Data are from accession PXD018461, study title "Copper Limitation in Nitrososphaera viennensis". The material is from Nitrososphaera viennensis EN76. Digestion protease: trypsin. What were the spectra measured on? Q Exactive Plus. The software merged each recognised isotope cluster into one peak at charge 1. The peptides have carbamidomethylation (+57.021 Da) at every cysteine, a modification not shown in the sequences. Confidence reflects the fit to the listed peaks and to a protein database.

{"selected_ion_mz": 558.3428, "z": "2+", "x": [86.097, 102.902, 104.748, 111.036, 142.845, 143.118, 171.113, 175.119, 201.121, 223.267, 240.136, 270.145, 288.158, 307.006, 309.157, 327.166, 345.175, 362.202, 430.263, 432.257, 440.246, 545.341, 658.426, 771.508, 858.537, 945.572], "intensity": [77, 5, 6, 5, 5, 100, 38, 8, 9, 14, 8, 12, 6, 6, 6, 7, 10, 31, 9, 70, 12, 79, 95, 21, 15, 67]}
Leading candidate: GLSSLLIGSLR
Estimated confidence: 99%
Modifications: none | Calculated mass: 1114.6710 Da | Error: +0.0 ppm | Cleavages seen: 7 of 10 | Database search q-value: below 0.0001 | Precursor neutral mass: 1114.671 Da
Fragment ions: 175.119 is y1 +R | 432.257 is y4 +GSL | 545.341 is y5 +I | 658.426 is y6 +L | 771.508 is y7 +L | 858.537 is y8 +S | 945.572 is y9 +S | 171.113 is b2 +GL | 345.175 is b4 +SS | 240.136 is b3-H2O | 327.166 is b4-H2O | 440.246 is b5-H2O | 143.118 is a2 | 270.145 is internal LSS-H2O | 288.158 is internal LSS | 86.097 is Imm-L/I